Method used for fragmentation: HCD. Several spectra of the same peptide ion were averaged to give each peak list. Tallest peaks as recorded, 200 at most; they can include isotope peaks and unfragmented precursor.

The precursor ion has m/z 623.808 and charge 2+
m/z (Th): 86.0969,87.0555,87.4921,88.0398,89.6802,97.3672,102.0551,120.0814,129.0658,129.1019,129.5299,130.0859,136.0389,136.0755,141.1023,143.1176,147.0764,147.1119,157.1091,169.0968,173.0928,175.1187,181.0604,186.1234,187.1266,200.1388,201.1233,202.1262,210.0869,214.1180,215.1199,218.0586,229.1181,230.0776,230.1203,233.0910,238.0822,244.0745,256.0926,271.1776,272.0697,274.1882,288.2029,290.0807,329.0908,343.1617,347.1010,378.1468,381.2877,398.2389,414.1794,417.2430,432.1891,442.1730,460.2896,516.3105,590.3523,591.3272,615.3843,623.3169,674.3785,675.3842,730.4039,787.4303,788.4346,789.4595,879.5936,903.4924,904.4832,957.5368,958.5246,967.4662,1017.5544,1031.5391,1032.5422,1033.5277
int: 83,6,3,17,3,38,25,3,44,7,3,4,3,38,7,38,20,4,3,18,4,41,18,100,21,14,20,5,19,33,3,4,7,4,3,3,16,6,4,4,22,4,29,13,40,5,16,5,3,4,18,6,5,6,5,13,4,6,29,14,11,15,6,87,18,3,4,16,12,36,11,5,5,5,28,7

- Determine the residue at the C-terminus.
  Residue: arginine (R).

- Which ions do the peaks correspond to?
  y1+ +R = 175.1187, y2+ +I = 288.2029, y3+ +E = 417.2430, y4+ +V = 516.3105, y5+ +V = 615.3843, y6+ +D = 730.4039, y7+ +G = 787.4303, y9+ +GI = 957.5368, b2+ +EC[+57.0215] = 290.0807, b3+ +G = 347.1010, y1-H2O+ = 157.1091, y2-NH3+ = 271.1776, b2-H2O+ = 272.0697, b3-H2O+ = 329.0908, b4-H2O+ = 442.1730, a1+ = 102.0551, internal GIGD = 343.1617, immonium L/I = 86.0969, immonium D = 88.0398, y7+ M+1 = 788.4346, y9+ M+1 = 958.5246

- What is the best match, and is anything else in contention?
  EC[+57.0215]GIGDVVEIR, high

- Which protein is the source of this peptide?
  Small ribosomal subunit protein uS17 (rpsQ, P0AG63), residues 52 to 62.